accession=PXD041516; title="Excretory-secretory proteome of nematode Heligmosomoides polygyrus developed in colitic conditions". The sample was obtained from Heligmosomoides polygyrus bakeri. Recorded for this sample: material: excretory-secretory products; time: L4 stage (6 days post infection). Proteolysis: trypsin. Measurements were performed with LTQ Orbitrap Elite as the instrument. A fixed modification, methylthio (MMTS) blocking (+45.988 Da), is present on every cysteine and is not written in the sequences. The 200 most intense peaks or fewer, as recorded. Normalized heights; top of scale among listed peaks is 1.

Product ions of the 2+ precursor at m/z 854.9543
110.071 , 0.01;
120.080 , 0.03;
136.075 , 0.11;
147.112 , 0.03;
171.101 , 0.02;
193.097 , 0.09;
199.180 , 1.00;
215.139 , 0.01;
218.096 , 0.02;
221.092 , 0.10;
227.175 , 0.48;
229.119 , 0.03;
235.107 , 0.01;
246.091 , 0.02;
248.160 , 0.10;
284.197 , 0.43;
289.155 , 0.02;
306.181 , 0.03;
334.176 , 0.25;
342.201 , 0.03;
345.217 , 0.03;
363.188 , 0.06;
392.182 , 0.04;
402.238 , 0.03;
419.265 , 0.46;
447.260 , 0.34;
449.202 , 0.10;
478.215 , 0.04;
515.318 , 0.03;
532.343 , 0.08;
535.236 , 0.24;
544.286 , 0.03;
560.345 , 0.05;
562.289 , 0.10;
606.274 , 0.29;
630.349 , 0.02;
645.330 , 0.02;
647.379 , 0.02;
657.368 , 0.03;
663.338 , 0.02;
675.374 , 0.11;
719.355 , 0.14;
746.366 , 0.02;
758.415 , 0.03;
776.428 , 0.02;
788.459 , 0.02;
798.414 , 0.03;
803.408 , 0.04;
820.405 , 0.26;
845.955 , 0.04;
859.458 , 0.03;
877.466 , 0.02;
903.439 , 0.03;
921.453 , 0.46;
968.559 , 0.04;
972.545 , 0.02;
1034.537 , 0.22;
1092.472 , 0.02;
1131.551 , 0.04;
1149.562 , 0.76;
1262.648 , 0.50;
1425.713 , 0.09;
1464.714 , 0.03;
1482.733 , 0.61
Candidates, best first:
* LIGYIDLTTLAGDDTK: 99%
PTMs: none | Formula: C76H125N17O27 | Theoretical neutral mass: 1707.8931 Da | Backbone bonds with an ion: 15 of 15 | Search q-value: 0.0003 | Source protein: deoxyribose-phosphate aldolase (HPBE_LOCUS15125, A0A3P7ZN57) | Precursor neutral mass: 1707.894 Da
Marked peaks: 199.180 is a2 | 1149.562 is y11 | 1482.733 is y14 | 1262.648 is y12 | 227.175 is b2 | 921.453 is y9 | 419.265 is a4 | 284.197 is b3 | 447.260 is b4 | 606.274 is y6 | 820.405 is y8 | 334.176 is internal IGY | 535.236 is y5 | 1034.537 is y10 | 719.355 is y7 | 136.075 is Imm-Y | 675.374 is b6 | 449.202 is internal GYID | 248.160 is y2 | 221.092 is internal GY | 193.097 is internal GY-CO | 1425.713 is y13 | 363.188 is y3 | 560.345 is b5 | 1131.551 is y11-H2O | 478.215 is y4 | 845.955 is parent-H2O^2 | 392.182 is internal YID | 147.112 is y1 | 1464.714 is y14-H2O | 903.439 is y9-H2O | 229.119 is internal ID | 342.201 is internal IDL | 798.414 is y15^2 | 788.459 is b7 | 647.379 is a6 | 972.545 is b9-H2O | 215.139 is internal LT